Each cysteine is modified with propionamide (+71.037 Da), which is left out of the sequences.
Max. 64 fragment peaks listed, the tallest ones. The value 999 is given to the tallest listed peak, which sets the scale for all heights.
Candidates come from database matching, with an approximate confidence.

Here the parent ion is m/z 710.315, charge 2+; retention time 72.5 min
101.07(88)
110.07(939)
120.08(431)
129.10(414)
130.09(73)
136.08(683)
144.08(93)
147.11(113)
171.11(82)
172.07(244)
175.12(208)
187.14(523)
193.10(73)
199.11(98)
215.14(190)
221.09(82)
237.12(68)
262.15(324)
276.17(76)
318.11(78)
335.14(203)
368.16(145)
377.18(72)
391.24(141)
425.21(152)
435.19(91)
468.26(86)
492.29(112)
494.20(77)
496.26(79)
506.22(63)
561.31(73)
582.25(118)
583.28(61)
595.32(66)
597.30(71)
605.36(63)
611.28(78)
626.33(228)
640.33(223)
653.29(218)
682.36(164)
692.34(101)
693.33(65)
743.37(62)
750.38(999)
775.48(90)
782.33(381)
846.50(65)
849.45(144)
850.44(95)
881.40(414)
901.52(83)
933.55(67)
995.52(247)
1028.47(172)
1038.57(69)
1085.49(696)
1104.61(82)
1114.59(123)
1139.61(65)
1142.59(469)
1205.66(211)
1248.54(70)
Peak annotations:
175.12 y1 +R
262.15 y2 +S
377.18 y3 +D
506.22 y4 +E
653.29 y5 +F
782.33 y6 +E
881.40 y7 +V
1028.47 y8 +F
1085.49 y9 +G
1248.54 y10 +Y
172.07 b2 +NG
335.14 b3 +Y
318.11 b3-NH3
144.08 a2
368.16 int YGF
120.08 imm(F)
136.08 imm(Y)
Top hit: NGYGFVEFEDSR
Posterior probability: 99%
Lower-ranked matches: nothing close
Modifications: none | Chemical formula: C63H86N16O22 | Monoisotopic mass: 1418.6103 Da | Matched intensity: 37% | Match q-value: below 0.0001 | Measured neutral mass: 1418.615 Da | Order not shown by the fragments: N1-G2

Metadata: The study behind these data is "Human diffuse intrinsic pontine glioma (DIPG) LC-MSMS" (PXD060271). The sample analysed here came from Homo sapiens. Digestion protease: trypsin. The peptide ions were fragmented by HCD; the mass spectrometer was Q Exactive HF.